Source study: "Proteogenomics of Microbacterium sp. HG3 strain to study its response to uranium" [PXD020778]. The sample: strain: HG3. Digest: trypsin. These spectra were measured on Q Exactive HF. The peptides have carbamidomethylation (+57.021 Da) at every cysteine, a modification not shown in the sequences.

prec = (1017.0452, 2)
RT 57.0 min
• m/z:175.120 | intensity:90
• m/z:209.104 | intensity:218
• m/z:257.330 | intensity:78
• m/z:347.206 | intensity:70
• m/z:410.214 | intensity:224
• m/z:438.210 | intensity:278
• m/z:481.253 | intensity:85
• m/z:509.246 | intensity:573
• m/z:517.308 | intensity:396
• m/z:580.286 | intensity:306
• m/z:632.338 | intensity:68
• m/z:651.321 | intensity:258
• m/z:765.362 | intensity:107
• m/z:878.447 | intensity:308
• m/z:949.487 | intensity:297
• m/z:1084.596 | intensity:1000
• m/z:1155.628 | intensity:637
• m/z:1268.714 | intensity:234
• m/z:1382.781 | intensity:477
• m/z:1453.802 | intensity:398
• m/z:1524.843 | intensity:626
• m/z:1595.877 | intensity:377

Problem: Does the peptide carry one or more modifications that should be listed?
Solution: No, none.

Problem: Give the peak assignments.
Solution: 175.120: y1+, 347.206: y3+, 517.308: y5+, 632.338: y6+, 1084.596: y10+, 1155.628: y11+, 1268.714: y12+, 1382.781: y13+, 1453.802: y14+, 1524.843: y15+, 1595.877: y16+, 438.210: b4+, 509.246: b5+, 580.286: b6+, 651.321: b7+, 765.362: b8+, 878.447: b9+, 949.487: b10+, 410.214: a4+, 481.253: a5+, 209.104: HA internal

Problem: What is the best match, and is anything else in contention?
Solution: ATQHAAANLAPLEIDAVTAR 99%